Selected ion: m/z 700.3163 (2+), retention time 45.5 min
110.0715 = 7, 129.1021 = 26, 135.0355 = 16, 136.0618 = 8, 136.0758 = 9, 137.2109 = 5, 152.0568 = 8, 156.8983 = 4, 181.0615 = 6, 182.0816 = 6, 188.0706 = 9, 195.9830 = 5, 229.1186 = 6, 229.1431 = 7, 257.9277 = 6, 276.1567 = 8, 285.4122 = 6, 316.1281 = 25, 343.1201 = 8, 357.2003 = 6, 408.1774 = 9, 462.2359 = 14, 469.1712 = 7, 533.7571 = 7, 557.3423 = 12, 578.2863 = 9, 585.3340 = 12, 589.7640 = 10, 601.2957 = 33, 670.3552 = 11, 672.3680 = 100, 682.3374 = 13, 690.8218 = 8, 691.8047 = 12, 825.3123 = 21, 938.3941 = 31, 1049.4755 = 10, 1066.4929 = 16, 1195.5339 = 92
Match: DESHNQNLKEW [secure]
Modifications: none
Chemical formula: C59H86N18O22
Error: +1.2 ppm
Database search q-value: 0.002
Neutral mass: 1398.618 Da
Order not shown by the fragments: D1-E2, S3-H4, N5-N7
Peak identities: imm. H at 110.0715, y2-18 at 316.1281, y3 at 462.2359, b4 at 469.1712, b9^2 at 533.7571, y9^2 at 578.2863, b10-17^2 at 589.7640, parent-17^2 at 691.8047, b7 at 825.3123, b8 at 938.3941, b9-17 at 1049.4755, b9 at 1066.4929, b10 at 1195.5339

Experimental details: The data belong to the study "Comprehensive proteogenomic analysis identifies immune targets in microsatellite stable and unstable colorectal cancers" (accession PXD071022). The sample derives from Homo sapiens. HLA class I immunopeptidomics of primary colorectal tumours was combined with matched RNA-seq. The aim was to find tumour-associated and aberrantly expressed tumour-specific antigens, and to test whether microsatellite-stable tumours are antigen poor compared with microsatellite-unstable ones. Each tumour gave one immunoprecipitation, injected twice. Recorded for this sample: material: primary tumor tissue (large intestine); clinical group: colorectal adenocarcinoma; extract: HLA class I peptides (W6/32 immunoprecipitation). Enzyme: none (no digestion step). Instrument of acquisition: Orbitrap Ascend.